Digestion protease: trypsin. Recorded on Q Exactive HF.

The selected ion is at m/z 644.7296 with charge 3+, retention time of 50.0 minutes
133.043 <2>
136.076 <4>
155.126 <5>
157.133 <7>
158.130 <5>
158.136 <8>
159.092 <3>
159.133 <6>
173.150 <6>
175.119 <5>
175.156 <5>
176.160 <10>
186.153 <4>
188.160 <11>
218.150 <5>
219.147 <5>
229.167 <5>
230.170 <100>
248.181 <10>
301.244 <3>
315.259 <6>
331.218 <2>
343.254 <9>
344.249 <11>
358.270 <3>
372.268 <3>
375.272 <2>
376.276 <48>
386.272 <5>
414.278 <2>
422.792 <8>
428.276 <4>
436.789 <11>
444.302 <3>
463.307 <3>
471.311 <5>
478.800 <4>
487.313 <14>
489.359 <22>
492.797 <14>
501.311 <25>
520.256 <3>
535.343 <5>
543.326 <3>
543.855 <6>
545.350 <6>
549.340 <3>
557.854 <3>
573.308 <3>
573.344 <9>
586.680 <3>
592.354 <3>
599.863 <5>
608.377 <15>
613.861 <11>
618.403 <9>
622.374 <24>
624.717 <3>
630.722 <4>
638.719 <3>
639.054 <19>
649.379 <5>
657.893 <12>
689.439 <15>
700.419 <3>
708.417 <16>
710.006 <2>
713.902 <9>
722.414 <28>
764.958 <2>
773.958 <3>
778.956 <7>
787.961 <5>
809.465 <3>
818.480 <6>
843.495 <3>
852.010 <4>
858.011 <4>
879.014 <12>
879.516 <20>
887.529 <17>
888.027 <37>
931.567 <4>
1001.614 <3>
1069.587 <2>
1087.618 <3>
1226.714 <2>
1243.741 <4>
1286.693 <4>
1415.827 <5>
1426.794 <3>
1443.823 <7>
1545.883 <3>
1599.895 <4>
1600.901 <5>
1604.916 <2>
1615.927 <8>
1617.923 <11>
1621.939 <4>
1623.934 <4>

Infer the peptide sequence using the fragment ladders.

A neutral mass of 1931.167 Da follows from the precursor at m/z 644.7296 with charge 3+.

y ladder, read from the C-terminal end, beginning with water plus a proton (19.018):
y1 376.276: +357.258 = K(+229.16)
y2 489.359: +113.083 = L/I
y3 618.403: +129.044 = E
y4 689.439: +71.036 = A
y5 818.480: +129.041 = E
y6 931.567: +113.087 = L/I
What is left from the last y ion to MH+: 1000.61 = an open gap

We read the b series from the N-terminus, starting from a proton (1.007):
b1 386.272: +385.265 = R with the terminal +229.16
b? 1001.614: +615.342 = an open gap
b? 1243.741: +242.127 = maybe E + L/I; order not shown
b? 1443.823: +200.082 = maybe A + E; order not shown
Last b ion to whole peptide (MH+, less water): 470.34 = maybe K(+229.16) + L/I; order not shown

Together the steps give [TMT6plex]-R[gap 615.342]LEAELK[TMT6plex], with each open stretch written as its mass. Any L could be I.

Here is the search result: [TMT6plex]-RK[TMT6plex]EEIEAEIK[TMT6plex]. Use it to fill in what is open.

- K[TMT6plex]EE: calculated 615.343, observed 615.342
Peptide mass: 1931.166 Da (calculated).

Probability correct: 99%
Assignments:
* 230.170 = cleaved tag
* 376.276 = y(1)
* 722.414 = b(8)^2
* 501.311 = b(4)^2
* 622.374 = b(6)^2
* 489.359 = y(2)
* 639.054 = parent-NH3^3
* 689.439 = y(4)
* 492.797 = b(4)-NH3^2
* 657.893 = b(7)^2
* 436.789 = b(3)^2
* 613.861 = b(6)-NH3^2
* 713.902 = b(8)-NH3^2
* 618.403 = y(3)
* 1443.823 = b(8)
* 778.956 = b(9)^2
* 818.480 = y(5)
* 649.379 = b(7)-NH3^2
* 386.272 = b(1)
* 1415.827 = a(8)
* 931.567 = y(6)
* 428.276 = b(3)-NH3^2
* 1243.741 = b(6)
* 557.854 = b(5)^2
* 549.340 = b(5)-NH3^2
* 1001.614 = b(4)
* 372.268 = b(2)^2
* 773.958 = y(9)^2
* 1426.794 = b(8)-NH3
* 764.958 = y(9)-H2O^2
* 1226.714 = b(6)-NH3